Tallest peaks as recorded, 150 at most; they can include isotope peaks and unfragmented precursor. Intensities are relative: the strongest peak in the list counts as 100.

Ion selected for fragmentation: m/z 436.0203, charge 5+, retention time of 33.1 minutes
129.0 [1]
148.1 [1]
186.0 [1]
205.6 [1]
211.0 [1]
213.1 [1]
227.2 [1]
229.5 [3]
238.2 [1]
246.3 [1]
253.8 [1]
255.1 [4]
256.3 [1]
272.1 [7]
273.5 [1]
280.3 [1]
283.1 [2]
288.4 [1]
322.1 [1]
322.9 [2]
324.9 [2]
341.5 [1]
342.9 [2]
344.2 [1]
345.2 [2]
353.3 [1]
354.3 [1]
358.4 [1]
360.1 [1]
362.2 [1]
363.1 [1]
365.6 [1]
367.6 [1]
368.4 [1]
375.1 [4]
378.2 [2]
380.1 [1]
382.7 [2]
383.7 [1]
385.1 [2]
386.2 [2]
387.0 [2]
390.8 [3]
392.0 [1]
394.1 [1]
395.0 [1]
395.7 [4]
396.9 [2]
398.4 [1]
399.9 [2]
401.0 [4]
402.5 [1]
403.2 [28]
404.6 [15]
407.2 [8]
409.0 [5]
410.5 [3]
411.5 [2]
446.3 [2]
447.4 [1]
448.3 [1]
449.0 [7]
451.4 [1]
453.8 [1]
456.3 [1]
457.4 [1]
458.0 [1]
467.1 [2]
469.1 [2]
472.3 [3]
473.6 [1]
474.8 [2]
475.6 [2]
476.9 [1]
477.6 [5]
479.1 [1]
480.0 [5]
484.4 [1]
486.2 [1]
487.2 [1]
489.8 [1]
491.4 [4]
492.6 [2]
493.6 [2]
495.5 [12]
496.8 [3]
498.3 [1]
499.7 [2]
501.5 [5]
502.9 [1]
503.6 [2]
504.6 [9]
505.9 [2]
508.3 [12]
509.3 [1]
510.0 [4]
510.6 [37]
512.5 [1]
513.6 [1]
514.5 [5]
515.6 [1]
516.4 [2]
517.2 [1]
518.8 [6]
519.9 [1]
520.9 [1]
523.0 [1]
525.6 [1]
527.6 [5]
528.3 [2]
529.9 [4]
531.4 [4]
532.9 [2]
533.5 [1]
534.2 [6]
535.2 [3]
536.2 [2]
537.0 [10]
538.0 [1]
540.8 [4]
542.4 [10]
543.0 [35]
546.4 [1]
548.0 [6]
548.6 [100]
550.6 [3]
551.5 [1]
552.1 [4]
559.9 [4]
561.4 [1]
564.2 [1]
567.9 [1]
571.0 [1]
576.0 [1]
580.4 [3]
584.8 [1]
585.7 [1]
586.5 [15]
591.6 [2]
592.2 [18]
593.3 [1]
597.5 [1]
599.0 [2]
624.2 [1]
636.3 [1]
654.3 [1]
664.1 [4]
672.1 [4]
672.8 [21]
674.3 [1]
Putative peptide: DRMMNGKPKESRNQRSIE - 0.99
Modified residues: none
Formula: C86H150N32O30S2
Calculated mass: 2175.0637 Da
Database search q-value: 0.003
Protein: Plasma membrane ATPase 1 (pma1, P09627)
Location: 884-901
Species: Schizosaccharomyces pombe
Stretches of unproven order: D1-R2, G6-K7, P8-E10, S11-E18
Peak annotations: 272.1 b2+, 403.2 b3+, 495.5 y8++, 510.6 y13+++, 534.2 b4+, 548.6 y14+++, 592.2 y15+++, 672.8 y11++

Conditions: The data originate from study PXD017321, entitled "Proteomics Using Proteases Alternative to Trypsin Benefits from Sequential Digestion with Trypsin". Organism: Schizosaccharomyces pombe OY26. The sample: strain: oy26; material: whole cell lysate; extract: in-gel digest with AspN. Digestion protease: Asp-N. Acquisition details: instrument LTQ Orbitrap Elite, fragmentation CID. The fragment scans are low resolution (about ±0.5 m/z).